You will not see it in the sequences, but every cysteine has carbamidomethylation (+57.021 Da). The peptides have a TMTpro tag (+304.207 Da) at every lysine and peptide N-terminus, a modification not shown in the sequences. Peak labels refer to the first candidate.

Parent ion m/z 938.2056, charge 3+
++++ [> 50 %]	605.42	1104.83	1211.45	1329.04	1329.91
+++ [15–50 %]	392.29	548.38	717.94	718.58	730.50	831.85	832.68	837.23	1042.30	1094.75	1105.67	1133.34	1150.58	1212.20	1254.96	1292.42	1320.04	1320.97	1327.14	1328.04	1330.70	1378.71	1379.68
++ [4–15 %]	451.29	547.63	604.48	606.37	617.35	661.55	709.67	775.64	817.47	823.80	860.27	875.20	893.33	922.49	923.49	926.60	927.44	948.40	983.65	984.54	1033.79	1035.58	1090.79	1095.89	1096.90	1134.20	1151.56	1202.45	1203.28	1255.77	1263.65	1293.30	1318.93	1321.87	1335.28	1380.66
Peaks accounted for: no ion series assigned
Assignment: no peptide assigned

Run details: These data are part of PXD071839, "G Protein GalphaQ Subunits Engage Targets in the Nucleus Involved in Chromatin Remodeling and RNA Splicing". Species of origin: Homo sapiens. The sample: strain: HEK293A; material: cells; extract: streptavidin pulldown of biotinylated proteins; multiplexed conditions: Galphaq(Q209L)-TurboID, Galphaq(wild type)-TurboID, TurboID-CaaX control. Digestion of the proteins employed trypsin. MS2 spectra: CID, acquired on Orbitrap Fusion. Fragment m/z values are accurate only to about 0.5.